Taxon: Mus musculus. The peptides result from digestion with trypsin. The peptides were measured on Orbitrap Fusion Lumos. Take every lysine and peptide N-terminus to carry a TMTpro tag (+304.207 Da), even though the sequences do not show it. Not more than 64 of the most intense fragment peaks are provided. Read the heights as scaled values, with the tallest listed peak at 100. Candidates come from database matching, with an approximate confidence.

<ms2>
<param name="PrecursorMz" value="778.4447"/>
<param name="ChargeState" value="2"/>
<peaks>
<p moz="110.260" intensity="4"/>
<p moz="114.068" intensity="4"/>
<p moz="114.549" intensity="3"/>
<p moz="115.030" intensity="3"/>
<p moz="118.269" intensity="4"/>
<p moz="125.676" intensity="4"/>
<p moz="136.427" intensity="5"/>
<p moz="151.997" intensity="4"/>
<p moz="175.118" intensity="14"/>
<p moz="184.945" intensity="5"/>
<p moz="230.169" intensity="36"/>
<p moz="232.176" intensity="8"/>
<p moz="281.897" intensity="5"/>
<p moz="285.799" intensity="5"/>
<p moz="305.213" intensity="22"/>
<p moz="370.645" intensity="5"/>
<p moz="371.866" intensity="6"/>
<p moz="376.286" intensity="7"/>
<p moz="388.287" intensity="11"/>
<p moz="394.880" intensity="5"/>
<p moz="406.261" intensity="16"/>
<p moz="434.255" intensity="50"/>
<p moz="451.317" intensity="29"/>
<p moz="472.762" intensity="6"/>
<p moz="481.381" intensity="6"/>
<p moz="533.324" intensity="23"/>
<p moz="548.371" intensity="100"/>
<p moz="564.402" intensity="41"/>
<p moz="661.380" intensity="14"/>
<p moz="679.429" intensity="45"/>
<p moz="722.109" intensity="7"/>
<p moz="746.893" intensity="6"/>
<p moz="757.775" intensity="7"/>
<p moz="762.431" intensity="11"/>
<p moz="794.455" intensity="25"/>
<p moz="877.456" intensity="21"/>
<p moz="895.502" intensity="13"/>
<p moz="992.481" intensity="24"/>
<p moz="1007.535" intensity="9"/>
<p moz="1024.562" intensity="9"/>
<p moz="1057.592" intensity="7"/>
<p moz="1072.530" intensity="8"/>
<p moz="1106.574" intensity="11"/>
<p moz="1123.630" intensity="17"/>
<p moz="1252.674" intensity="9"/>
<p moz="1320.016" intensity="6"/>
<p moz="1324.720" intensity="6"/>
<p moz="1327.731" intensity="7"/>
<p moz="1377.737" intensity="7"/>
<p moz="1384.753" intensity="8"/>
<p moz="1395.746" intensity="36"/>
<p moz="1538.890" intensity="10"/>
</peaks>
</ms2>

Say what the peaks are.
y1 451.32; y2 564.40; y3 679.43; y4 794.46; y5 895.50; b1 434.26; b2 533.32; b3 661.38; b4 762.43; b5 877.46; b6 992.48; a1 406.26; cleaved tag 305.21

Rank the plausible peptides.
EVQTN[Deamidated]DLK
P(correct): 0.99

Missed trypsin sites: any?
It has none.

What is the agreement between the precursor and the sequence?
Error -0.1 ppm vs. calculated m/z 778.4448.

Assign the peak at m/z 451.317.
The ion at m/z 451.317 is y1, corresponding to the last residue (K), charge 1+.

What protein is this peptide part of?
Small ribosomal subunit protein eS1 (Rps3a, P97351), residues 175 to 182; number of other genes with the same peptide: 1.